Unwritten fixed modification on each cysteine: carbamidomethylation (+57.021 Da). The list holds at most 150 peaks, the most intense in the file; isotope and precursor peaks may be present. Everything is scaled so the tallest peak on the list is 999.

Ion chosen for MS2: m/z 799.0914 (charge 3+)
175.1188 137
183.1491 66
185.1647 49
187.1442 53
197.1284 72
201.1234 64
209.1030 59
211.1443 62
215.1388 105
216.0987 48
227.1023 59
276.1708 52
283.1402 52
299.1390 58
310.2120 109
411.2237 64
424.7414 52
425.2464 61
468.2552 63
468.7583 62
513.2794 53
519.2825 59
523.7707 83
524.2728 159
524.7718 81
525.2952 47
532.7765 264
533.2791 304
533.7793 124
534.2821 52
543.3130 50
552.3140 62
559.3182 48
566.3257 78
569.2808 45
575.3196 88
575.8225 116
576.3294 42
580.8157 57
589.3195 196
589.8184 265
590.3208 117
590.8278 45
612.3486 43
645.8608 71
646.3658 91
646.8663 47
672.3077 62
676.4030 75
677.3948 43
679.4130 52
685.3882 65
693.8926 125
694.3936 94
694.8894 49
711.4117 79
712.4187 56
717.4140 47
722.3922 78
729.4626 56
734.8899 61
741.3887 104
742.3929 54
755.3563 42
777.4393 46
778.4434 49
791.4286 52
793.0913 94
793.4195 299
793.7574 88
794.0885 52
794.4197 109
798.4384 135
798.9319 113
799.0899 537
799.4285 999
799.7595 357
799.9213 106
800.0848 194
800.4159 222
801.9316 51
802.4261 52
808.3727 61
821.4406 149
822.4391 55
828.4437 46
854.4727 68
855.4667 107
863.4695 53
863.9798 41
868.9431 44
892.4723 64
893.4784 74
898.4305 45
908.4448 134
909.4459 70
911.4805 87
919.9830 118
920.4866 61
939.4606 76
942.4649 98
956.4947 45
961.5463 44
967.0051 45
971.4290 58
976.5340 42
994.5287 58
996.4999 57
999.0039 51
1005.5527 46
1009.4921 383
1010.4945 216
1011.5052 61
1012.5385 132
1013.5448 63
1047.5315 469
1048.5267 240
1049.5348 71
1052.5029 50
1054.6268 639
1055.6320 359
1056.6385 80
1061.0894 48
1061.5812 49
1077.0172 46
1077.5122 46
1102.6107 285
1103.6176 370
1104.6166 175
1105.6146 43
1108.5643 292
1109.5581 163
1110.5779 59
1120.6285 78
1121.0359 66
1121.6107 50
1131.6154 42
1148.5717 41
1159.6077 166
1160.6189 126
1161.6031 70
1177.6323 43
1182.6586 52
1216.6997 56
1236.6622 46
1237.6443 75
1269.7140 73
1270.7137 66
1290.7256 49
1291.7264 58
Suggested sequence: QRLDVELGTFKVTDAYEAAIR
How sure: 0.99
PTMs: none
Molecular formula: C106H171N29O34
Calculated monoisotopic mass: 2394.2543 Da
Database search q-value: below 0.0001
Protein match: Apolipophorins (100120378, A0A7M7G5E8)
Residues: 3180-3200
Protein's organism: Nasonia vitripennis
Observed mass: 2394.252 Da
Residues the ladder does not order: Q1-D4, E17-I20
Assignments: 799.4285 precursor 3+ isotope; 799.0899 precursor 3+; 1047.5315 y19-NH3 2+; 1009.4921 y9; 799.7595 precursor 3+ 2nd isotope; 793.4195 y7; 1108.5643 y10; 1010.4945 y9 isotope; 1159.6077 b10; 1109.5581 y10 isotope; 175.1188 y1; 908.4448 y8; 1012.5385 b9; 1160.6189 b10 isotope; 693.8926 b12 2+; 794.4197 y7 isotope; 741.3887 b6; 694.3936 b12 2+ isotope; 793.0913 precursor-H2O 3+; 911.4805 b8; 722.3922 y6; 893.4784 b8-H2O; 1269.7140 b11-H2O; 909.4459 y8 isotope; 854.4727 b7; 1270.7137 b11-H2O isotope; 685.3882 b12-NH3 2+; 892.4723 y16 2+; 1013.5448 b9 isotope; 1011.5052 y9 2nd isotope; 994.5287 b9-H2O; 742.3929 b6 isotope; 513.2794 b4; 802.4261 b14 2+ isotope; 801.9316 b14 2+; 694.8894 b12 2+ 2nd isotope; 559.3182 y5; 1236.6622 y11; 828.4437 b15-H2O 2+; 612.3486 b5; 1131.6154 a10
Looks chimeric with: VRELNVHSEILPLDTPAFTLK [z=3] - 676.4030 y6; 711.4117 b6; 1102.6107 y10; 1177.6323 b10

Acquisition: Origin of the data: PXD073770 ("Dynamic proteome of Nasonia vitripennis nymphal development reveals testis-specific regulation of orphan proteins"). Species of origin: Nasonia vitripennis. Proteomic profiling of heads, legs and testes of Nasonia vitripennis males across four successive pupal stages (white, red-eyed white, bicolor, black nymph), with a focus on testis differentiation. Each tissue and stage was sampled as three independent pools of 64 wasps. The digesting enzyme was trypsin. The measurements were made on Q Exactive HF.